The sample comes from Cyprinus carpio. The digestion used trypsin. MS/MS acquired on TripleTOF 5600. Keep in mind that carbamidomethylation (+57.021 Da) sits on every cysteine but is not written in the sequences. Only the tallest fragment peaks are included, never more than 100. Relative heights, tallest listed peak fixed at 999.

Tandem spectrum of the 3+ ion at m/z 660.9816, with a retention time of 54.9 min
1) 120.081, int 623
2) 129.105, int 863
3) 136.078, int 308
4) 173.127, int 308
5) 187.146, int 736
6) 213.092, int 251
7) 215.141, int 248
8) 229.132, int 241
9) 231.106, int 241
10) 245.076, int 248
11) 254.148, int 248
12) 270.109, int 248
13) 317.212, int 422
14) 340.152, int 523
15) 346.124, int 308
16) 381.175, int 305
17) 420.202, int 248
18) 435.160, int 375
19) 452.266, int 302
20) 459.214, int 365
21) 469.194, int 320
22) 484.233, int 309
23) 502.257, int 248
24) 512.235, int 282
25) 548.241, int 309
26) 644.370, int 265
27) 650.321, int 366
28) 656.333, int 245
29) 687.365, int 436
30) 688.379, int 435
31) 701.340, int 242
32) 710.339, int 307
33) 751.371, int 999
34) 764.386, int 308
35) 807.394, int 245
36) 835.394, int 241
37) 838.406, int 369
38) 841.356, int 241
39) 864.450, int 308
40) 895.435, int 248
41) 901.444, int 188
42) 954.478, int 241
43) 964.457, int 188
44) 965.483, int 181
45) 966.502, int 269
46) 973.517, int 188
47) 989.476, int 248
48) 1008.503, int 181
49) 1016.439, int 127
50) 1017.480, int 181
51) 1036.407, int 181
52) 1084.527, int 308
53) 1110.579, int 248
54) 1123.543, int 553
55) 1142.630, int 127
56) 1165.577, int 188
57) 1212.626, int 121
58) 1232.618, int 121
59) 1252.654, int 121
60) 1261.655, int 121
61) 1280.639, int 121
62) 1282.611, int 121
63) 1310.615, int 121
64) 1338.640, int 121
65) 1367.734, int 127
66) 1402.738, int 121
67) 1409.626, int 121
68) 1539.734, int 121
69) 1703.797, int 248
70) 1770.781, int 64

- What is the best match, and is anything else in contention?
  1) ITEDLEEDATITDAM[+15.9949]IKG (confidence 99%)

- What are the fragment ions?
  187.146: a2
215.141: b2
317.212: y3
346.124: int TED
459.214: b4
650.321: y6
687.365: y7-64
701.340: b6
751.371: y7
864.450: y8
965.483: y9
1016.439: b9
1409.626: y13

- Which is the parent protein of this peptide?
  N-acetylneuraminate-9-phosphate synthase (A0A8C1QFB5), residues 335 to 352; it is shared, with other genes numbering 10.

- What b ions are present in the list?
  b2, b4, b6 and b9.

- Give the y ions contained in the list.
  y3, y6, y7, y8, y9 and y13.